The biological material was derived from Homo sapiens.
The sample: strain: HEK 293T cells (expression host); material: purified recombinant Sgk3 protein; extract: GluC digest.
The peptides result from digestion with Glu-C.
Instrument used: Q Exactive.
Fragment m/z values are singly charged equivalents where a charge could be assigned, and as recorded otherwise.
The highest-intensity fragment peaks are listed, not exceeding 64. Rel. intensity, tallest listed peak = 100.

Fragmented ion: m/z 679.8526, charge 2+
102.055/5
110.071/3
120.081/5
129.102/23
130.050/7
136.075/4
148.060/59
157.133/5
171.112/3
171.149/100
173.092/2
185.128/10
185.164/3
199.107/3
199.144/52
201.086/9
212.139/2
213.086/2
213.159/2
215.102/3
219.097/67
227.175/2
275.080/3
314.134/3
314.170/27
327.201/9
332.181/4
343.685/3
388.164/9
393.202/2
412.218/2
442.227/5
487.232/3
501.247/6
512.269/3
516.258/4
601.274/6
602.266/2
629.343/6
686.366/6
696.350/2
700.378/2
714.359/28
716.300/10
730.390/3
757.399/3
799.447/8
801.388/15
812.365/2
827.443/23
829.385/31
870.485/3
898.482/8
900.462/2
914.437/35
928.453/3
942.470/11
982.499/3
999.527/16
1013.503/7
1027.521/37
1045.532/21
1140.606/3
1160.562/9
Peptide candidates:
* VVDPTKC(cam)NLLAE (prob. 99%)
PTMs: carbamidomethylation on C7
Theoretical neutral mass: 1357.6912 Da
Matched intensity: 74%
Cleavages seen: 7 of 11
From protein: Alpha-2-HS-glycoprotein (AHSG, P12763)
Residues: 213-224
Species: Bos taurus
Stretches of unproven order: P4-T5, K6-N8
Fragment ions: 102.055 -> immonium E; 130.050 -> y1-H2O; 148.060 -> y1; 157.133 -> int. LA-CO; 171.112 -> int. PT-CO; 171.149 -> a2; 185.128 -> int. LA; 199.107 -> int. PT; 199.144 -> b2; 201.086 -> y2-H2O; 213.086 -> int. DP; 215.102 -> int. VD; 219.097 -> y2; 227.175 -> int. LL; 275.080 -> int. C(cam)N; 314.134 -> int. DPT; 314.170 -> b3; 327.201 -> int. PTK; 332.181 -> y3; 388.164 -> int. C(cam)NL; 442.227 -> int. DPTK; 487.232 -> int. PTKC(cam); 501.247 -> int. C(cam)NLL; 512.269 -> b5; 516.258 -> int. KC(cam)NL; 601.274 -> int. PTKC(cam)N; 714.359 -> int. PTKC(cam)NL; 914.437 -> b8; 999.527 -> a9; 1027.521 -> b9; 1045.532 -> y9; 1140.606 -> b10; 1160.562 -> y10